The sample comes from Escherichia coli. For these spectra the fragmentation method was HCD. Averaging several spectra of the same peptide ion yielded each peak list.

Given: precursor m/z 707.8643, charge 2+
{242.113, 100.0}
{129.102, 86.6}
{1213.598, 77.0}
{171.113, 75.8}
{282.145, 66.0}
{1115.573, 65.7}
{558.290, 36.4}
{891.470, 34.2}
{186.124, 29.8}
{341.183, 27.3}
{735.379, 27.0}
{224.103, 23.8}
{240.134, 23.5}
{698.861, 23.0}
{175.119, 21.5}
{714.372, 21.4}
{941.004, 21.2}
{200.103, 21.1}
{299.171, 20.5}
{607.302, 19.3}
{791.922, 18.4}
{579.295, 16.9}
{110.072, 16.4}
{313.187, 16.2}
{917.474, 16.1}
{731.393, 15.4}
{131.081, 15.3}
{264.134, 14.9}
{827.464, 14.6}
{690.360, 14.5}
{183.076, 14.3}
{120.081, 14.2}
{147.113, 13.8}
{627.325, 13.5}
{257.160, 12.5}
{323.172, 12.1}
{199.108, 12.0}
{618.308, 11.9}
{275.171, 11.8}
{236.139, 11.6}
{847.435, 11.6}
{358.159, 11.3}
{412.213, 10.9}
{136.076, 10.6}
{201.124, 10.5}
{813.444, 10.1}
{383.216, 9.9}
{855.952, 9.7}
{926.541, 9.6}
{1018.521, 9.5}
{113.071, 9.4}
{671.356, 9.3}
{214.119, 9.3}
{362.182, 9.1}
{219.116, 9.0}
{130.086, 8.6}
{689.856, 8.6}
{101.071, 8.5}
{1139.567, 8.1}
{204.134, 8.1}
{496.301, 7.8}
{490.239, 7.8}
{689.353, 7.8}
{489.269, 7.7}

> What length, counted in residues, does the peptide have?
A total of 12 residues.

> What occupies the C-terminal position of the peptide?
K = lysine.

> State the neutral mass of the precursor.
1413.714 Da, i.e. (m/z − 1.00728) × 2.

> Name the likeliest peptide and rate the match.
(ac)-EKPTWLEVDAGK 85%; else EK(ac)PTWLEVDAGK 15%
The site of the modification is ambiguous.

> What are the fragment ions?
mz,ion
129.102,y1-H2O+
130.086,y1-NH3+
147.113,y1+
186.124,y2-H2O+
204.134,y2+
257.160,y3-H2O+
275.171,y3+
282.145,b2-H2O+
489.269,y5+
558.290,y10++
618.308,y6+
698.861,precursor-H2O++
714.372,y7-NH3+
731.393,y7+
917.474,y8+
1018.521,y9+
1115.573,y10+